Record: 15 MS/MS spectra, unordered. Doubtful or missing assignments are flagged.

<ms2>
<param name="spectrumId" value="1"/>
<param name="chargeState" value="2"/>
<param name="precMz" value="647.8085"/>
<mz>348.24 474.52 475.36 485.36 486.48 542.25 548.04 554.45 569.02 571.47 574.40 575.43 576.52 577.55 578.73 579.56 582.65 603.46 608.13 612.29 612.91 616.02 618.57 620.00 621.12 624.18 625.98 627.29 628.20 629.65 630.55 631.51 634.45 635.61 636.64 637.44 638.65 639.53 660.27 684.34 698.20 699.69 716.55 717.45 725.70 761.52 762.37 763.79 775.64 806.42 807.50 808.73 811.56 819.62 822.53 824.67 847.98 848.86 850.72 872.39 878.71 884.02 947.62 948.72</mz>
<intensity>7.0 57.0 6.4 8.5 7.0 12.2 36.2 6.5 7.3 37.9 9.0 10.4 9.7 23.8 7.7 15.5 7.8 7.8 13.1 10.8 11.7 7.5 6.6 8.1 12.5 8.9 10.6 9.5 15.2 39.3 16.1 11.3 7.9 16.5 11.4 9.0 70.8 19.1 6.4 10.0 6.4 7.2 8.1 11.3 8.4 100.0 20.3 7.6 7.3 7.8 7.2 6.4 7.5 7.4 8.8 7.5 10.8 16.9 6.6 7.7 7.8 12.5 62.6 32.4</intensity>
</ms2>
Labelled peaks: no ion series assigned
Call: no peptide assigned

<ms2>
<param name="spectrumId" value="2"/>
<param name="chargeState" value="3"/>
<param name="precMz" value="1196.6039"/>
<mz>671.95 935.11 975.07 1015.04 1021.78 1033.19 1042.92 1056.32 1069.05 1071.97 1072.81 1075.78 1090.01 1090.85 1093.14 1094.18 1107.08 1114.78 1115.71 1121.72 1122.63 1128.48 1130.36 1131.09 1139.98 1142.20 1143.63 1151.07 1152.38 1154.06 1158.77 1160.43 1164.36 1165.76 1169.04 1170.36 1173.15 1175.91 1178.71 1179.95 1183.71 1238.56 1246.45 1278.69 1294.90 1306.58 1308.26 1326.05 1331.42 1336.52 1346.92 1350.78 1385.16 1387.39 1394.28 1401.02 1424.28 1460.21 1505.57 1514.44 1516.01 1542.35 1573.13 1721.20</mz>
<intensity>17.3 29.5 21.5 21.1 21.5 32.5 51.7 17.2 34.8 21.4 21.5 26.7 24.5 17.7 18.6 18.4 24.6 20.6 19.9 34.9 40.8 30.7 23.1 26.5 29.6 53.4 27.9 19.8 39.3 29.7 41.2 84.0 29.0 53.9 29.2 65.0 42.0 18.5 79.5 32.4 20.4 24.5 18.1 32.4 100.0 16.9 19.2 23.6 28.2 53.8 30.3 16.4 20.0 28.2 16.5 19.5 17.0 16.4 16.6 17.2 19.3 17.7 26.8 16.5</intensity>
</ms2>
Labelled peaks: no ion series assigned
Call: unknown

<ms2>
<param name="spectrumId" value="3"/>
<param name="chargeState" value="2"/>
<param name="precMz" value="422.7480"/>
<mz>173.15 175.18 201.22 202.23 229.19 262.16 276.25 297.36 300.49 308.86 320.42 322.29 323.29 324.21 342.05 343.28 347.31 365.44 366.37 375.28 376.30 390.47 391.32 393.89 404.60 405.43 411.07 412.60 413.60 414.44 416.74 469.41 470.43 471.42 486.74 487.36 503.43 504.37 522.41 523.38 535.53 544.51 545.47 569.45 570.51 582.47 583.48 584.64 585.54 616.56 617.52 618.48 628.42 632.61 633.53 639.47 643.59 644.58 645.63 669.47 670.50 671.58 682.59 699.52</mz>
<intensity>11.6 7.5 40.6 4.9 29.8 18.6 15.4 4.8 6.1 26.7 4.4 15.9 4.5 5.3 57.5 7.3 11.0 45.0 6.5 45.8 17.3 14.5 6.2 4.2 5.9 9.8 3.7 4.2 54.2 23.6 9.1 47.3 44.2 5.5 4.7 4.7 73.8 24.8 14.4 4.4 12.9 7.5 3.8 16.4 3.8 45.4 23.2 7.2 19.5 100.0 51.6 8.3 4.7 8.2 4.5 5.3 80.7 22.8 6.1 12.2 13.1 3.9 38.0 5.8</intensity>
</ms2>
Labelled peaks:
175.18,y1 +R
276.25,y2 +T
375.28,y3 +V
503.43,y4 +Q
616.56,y5 +L
308.86,y5++
365.44,y6++ +L
229.19,b2 +DL
569.45,b5 +LQV
670.50,b6 +T
324.21,b3-H2O
201.22,a2
413.60,parent-H2O++
504.37,y4 isotope
570.51,b5 isotope
617.52,y5 isotope
671.58,b6 isotope
Call: DLLQVTR
Confidence: 0.90
Modifications: none
Calculated monoisotopic mass: 843.4814 Da
Precursor error: +0.0 ppm
Backbone bonds with an ion: 6 of 6
Stretches of unproven order: none

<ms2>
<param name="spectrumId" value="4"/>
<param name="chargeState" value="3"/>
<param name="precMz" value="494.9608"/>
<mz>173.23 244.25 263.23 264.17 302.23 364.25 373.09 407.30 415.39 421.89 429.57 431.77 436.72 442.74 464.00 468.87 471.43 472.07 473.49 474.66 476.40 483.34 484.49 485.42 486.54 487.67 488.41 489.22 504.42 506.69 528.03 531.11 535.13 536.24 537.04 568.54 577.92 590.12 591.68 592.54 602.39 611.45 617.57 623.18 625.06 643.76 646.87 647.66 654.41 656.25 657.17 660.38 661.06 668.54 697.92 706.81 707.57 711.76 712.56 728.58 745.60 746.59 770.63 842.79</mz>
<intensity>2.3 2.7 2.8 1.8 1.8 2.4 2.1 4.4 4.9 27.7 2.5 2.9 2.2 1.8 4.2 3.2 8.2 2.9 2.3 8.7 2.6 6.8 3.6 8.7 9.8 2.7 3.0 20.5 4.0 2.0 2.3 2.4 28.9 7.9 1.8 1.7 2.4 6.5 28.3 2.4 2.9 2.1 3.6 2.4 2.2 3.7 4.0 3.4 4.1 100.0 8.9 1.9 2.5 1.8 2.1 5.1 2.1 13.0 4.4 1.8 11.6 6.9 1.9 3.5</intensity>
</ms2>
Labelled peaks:
535.13,y9++
591.68,y10++ +L
656.25,y11++ +E
173.23,b2 +AT
489.22,parent-H2O+++
Call: ATELGLQVKPWIK
Confidence: 0.65

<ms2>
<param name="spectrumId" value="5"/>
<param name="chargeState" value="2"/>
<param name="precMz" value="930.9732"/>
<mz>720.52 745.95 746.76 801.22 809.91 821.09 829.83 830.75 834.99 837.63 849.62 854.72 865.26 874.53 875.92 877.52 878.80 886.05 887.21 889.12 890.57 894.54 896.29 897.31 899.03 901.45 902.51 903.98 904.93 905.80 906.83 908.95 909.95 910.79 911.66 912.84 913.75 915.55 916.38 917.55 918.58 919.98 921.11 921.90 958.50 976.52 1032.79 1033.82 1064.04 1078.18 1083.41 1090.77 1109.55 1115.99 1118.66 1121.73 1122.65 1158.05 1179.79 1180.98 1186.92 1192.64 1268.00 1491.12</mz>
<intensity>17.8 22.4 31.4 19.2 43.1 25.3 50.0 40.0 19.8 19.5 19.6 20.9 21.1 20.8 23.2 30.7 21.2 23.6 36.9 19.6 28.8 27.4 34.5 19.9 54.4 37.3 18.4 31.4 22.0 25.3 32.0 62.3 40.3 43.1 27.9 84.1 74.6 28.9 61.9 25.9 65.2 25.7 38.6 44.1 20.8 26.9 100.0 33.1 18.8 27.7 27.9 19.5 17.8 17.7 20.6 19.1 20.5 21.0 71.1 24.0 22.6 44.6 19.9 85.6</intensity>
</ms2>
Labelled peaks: no ion series assigned
Call: unidentified

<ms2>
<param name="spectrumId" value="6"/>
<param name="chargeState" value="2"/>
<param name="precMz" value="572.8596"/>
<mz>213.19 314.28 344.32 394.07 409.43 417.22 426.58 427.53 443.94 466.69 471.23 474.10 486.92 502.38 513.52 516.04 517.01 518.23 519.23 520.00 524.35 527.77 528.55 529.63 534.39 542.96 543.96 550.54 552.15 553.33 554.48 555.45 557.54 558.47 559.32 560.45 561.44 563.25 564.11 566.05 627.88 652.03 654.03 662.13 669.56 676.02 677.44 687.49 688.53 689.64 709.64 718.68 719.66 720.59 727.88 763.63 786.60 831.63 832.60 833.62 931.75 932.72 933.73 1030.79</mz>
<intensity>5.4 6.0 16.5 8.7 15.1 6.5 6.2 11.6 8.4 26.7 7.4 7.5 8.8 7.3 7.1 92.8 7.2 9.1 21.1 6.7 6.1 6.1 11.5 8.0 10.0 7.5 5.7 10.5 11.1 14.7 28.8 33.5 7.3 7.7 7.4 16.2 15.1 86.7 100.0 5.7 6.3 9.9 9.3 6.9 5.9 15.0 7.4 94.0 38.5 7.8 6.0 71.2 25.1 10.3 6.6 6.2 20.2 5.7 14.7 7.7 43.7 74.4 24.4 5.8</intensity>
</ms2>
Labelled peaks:
718.68,y6
831.63,y7 +L
932.72,y8 +T
213.19,b2 +IV
314.28,b3 +T
427.53,b4 +L
524.35,b5 +P
409.43,b4-H2O
564.11,parent-H2O++
719.66,y6 isotope
933.73,y8 isotope
Call: IVTLPFSIVR
Confidence: 0.65

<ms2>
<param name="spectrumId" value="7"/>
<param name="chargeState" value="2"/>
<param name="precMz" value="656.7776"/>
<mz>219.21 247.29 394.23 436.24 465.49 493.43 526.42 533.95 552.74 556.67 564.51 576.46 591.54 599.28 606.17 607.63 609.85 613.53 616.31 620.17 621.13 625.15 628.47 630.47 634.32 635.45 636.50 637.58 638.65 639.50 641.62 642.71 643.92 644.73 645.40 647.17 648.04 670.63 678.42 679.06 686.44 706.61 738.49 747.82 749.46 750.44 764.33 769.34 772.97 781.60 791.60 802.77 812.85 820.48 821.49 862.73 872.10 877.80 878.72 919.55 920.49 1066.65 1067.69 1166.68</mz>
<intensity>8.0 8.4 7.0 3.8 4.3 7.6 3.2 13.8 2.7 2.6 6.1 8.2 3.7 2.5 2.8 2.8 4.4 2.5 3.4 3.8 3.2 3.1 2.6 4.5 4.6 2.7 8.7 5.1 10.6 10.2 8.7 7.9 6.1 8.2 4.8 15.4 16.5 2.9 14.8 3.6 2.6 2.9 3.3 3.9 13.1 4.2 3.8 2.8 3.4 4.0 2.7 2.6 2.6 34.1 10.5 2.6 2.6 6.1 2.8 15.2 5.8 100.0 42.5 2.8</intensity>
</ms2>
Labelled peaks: no ion series assigned
Call: unknown

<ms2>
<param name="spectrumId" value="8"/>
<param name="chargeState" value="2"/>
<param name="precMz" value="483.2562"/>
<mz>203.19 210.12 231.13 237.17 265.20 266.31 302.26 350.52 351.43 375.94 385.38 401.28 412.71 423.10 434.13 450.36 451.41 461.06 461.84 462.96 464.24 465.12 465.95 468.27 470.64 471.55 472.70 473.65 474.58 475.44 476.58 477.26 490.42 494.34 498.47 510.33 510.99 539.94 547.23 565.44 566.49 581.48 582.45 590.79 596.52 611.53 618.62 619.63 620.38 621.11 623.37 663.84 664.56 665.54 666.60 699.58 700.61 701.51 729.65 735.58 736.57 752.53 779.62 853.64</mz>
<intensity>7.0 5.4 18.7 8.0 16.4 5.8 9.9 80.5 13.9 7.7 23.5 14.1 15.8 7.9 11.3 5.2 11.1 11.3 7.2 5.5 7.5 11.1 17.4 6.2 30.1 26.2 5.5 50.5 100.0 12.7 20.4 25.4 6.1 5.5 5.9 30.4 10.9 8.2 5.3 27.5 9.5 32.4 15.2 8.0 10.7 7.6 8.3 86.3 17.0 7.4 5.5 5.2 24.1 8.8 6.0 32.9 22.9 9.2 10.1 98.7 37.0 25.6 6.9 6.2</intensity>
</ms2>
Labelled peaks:
451.41,y3 +YIR
565.44,y4 +N
664.56,y5 +V
735.58,y6 +A
231.13,b2 +TE
302.26,b3 +A
401.28,b4 +V
498.47,b5-NH3
203.19,a2
474.58,parent-H2O++
566.49,y4 isotope
665.54,y5 isotope
736.57,y6 isotope
Call: TEAVNYIR
Confidence: 0.55

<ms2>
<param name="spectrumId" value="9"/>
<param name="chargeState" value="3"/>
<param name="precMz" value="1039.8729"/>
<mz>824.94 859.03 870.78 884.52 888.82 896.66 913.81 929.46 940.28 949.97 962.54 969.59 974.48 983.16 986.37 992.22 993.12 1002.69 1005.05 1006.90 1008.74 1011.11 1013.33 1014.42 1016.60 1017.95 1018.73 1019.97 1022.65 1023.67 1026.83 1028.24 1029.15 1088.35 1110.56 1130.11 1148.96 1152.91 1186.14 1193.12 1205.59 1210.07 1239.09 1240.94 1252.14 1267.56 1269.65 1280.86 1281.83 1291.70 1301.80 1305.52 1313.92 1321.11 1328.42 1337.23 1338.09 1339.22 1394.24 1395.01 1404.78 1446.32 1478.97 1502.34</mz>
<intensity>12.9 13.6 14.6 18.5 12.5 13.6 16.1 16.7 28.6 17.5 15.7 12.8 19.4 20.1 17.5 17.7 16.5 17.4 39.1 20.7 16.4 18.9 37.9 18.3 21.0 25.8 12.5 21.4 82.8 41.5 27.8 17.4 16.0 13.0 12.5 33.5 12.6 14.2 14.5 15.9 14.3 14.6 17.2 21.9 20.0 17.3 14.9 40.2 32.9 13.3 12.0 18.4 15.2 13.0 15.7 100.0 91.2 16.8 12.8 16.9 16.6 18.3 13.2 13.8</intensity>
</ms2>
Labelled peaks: no ion series assigned
Call: unknown

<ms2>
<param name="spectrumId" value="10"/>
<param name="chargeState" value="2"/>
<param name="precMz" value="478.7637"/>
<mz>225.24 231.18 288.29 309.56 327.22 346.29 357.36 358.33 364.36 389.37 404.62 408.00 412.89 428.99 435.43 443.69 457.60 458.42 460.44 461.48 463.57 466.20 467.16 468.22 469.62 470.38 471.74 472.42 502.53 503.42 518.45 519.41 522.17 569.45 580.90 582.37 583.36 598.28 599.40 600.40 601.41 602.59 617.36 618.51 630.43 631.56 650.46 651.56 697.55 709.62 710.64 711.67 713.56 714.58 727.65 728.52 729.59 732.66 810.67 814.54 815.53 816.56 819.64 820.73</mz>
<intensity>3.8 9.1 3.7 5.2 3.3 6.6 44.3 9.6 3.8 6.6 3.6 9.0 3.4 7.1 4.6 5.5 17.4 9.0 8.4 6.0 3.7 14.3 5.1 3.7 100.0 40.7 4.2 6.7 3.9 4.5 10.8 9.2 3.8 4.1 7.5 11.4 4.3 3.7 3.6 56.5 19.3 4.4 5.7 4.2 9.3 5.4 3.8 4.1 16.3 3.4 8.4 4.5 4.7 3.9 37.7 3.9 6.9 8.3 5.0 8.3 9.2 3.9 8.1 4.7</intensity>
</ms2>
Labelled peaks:
357.36,y3 +PLK
472.42,y4 +D
732.66,y6 +LF
819.64,y7 +S
225.24,b2 +HS
600.40,b5 +LFD
697.55,b6 +P
810.67,b7 +L
582.37,b5-H2O
469.62,parent-H2O++
358.33,y3 isotope
583.36,b5-H2O isotope
601.41,b5 isotope
820.73,y7 isotope
Call: HSLFDPLK
Confidence: 0.70

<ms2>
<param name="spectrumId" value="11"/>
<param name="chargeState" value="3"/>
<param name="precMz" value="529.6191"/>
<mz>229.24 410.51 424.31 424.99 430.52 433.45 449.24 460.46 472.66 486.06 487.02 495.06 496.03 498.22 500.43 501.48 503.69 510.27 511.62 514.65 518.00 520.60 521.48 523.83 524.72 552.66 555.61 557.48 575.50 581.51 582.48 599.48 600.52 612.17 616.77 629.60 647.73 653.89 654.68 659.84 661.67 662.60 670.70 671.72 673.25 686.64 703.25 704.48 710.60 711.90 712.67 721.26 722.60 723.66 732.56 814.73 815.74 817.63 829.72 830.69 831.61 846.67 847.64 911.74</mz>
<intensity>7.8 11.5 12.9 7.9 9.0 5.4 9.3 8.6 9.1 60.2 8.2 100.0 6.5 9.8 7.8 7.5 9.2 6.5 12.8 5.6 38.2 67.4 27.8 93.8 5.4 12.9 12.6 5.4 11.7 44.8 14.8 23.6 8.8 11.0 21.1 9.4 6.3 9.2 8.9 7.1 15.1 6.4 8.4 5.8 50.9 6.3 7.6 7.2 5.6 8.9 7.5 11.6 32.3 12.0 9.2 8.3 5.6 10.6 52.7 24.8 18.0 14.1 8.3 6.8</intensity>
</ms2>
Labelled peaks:
460.46,y4
575.50,y5 +D
722.60,y6 +F
430.52,y7++ +H
495.06,y8++ +E
552.66,y9++ +D
616.77,y10++ +K
673.25,y11++ +L
449.24,y11+++
599.48,b5
433.45,b7++ +EH
670.70,b11++
557.48,y5-H2O
581.51,b5-H2O
555.61,b9-H2O++
612.17,b10-H2O++
661.67,b11-H2O++
523.83,parent-H2O+++
582.48,b5-H2O isotope
600.52,b5 isotope
723.66,y6 isotope
Call: EILKDEHFDLVTK
Confidence: 0.95
Modifications: none
Calculated monoisotopic mass: 1585.8352 Da
Precursor error: +0.2 ppm
Backbone bonds with an ion: 9 of 12
Stretches of unproven order: E1-I2, L10-V11, T12-K13

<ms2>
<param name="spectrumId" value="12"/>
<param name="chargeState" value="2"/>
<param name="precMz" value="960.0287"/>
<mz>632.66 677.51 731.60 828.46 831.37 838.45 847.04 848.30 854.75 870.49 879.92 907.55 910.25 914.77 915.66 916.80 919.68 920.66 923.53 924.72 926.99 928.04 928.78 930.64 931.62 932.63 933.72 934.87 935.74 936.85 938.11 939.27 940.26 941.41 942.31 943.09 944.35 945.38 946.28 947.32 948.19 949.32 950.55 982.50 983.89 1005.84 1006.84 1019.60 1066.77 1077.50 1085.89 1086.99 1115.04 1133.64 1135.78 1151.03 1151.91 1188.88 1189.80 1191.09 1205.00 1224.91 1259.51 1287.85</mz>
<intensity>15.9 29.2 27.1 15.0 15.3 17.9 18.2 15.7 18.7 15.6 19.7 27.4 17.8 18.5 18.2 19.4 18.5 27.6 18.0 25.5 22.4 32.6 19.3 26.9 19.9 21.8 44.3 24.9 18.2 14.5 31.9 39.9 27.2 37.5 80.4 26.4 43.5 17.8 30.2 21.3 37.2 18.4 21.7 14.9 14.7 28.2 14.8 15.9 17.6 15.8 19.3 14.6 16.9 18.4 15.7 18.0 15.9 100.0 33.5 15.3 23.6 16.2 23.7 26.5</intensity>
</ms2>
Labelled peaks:
677.51,y7
1005.84,y11
1133.64,y12 +Q
1205.00,y13 +A
914.77,b10
1224.91,b14-H2O
1006.84,y11 isotope
Call: LSVVASSAAQSAAVAASTVTK
Confidence: 0.25
Not ruled out: GLDGSRGSTVKALLGFGQR 0.10
More than one sequence is compatible with the scan.

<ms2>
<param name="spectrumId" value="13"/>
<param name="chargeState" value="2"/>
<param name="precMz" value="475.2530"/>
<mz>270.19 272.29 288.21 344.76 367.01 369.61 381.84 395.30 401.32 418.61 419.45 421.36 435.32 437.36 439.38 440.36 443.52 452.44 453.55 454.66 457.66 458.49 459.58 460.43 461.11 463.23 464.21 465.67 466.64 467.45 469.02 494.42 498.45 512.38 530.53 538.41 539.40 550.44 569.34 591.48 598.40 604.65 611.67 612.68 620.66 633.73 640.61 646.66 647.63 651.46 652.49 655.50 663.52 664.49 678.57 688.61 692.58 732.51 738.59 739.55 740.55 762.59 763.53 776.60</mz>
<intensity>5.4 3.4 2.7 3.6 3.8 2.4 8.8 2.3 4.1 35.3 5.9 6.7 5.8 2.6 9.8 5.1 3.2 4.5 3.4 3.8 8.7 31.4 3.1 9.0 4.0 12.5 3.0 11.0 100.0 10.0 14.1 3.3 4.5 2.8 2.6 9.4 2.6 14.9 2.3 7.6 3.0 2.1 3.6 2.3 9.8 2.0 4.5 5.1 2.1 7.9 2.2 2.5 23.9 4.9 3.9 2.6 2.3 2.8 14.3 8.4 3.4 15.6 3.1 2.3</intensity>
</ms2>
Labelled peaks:
439.38,y3 +YEK
538.41,y4 +V
651.46,y5 +L
738.59,y6 +S
418.61,y7++ +P
421.36,y3-H2O
395.30,b4-NH3
494.42,b5-NH3
466.64,parent-H2O++
539.40,y4 isotope
652.49,y5 isotope
739.55,y6 isotope
Call: NPSLVYEK
Confidence: 0.60

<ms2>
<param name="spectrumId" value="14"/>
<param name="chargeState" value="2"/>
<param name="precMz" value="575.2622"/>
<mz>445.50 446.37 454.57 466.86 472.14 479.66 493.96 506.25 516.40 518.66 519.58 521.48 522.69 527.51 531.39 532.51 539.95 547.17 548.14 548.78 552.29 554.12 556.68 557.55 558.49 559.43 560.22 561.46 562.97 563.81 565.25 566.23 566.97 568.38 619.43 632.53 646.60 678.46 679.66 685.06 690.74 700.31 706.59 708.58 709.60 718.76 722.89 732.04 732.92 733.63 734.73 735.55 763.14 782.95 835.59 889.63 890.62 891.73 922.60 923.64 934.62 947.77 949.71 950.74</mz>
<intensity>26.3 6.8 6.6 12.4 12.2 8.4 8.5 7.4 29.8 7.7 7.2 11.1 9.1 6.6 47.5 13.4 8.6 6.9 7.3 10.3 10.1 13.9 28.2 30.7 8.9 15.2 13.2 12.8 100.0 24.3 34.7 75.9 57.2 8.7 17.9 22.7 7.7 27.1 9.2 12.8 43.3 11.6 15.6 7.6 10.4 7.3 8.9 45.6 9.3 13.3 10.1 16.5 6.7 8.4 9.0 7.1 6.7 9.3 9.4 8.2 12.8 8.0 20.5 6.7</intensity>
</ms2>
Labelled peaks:
531.39,y5
678.46,y6 +F
922.60,y8 +DE
472.14,b4
619.43,b5 +F
566.23,parent-H2O++
532.51,y5 isotope
Call: INDEFPSDGR
Confidence: 0.40

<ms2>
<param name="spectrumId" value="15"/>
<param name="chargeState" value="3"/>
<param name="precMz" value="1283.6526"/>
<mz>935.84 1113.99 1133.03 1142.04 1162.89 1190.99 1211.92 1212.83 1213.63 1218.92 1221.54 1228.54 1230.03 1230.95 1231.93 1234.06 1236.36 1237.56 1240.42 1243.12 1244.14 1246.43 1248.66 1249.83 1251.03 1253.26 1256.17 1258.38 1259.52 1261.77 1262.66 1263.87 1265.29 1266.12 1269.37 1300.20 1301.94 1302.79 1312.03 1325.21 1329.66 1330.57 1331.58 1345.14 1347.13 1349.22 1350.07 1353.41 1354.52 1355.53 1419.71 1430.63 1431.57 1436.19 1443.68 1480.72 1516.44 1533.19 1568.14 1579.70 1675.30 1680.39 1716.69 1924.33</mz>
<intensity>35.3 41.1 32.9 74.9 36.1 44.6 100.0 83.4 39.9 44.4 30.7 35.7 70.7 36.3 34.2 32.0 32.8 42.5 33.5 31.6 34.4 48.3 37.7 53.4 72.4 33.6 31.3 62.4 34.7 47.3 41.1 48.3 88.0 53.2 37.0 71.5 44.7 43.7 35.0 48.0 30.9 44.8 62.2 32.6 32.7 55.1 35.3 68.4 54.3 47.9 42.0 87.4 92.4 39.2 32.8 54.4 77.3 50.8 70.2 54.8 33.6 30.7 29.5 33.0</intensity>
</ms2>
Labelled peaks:
1142.04,y20++
1480.72,y26++
1330.57,b25++
Call: IGNPTFSATESGYELPQNIAIITLQEM[Oxidation]QNGDVLLR
Confidence: 0.45

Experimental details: Species sampled: Selaginella moellendorffii. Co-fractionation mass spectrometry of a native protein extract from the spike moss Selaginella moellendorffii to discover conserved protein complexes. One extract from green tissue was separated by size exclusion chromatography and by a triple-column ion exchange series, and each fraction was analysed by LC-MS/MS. The protease used was trypsin. The instrument was Orbitrap Fusion Lumos. Fragment masses are of low resolution, good to about 0.5 m/z.